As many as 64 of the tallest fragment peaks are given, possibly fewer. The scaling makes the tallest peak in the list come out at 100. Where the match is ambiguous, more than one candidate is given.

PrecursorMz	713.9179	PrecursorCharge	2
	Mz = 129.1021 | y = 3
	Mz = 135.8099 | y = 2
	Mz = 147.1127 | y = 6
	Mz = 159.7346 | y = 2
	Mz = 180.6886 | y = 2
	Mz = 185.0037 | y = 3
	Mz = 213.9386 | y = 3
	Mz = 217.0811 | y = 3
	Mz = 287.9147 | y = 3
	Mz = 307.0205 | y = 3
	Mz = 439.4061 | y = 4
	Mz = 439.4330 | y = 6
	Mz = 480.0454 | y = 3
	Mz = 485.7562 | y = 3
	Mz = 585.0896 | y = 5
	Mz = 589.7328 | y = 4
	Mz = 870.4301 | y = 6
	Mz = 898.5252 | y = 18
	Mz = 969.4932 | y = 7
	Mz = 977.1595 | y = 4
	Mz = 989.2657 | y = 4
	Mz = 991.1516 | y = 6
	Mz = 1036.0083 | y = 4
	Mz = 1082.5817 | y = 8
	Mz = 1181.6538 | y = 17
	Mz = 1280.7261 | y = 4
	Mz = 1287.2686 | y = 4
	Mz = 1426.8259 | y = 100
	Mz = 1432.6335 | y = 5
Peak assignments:
mz,ion
129.1021,y1-H2O
147.1127,y1
870.4301,b7
969.4932,b8
1082.5817,b9
1181.6538,b10
1280.7261,b11
1426.8259,p
Possible identities:
1. IRNELEDVLVVK - probable
PTMs: none
Mass error: +1.5 ppm
Explained intensity: 63%
Bonds covered: 5 of 11
Precursor neutral mass: 1425.821 Da

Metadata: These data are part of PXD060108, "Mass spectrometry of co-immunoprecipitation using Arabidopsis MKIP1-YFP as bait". Sample from Arabidopsis thaliana. Co-immunoprecipitation with anti-YFP beads coupled to shotgun proteomics was used to identify proteins bound to the plastid protein MKIP1 in Arabidopsis lines expressing MKIP1-YFP, with untransformed wild-type (Col-0) plants as controls. Three independent experiments with multiple replicate plants were analysed separately. Experimental condition: strain: Col-0; extract: anti-YFP co-immunoprecipitate. The digest was prepared with trypsin. Instrument | Q Exactive. Charge deconvolution was applied to those fragments whose charge was readable.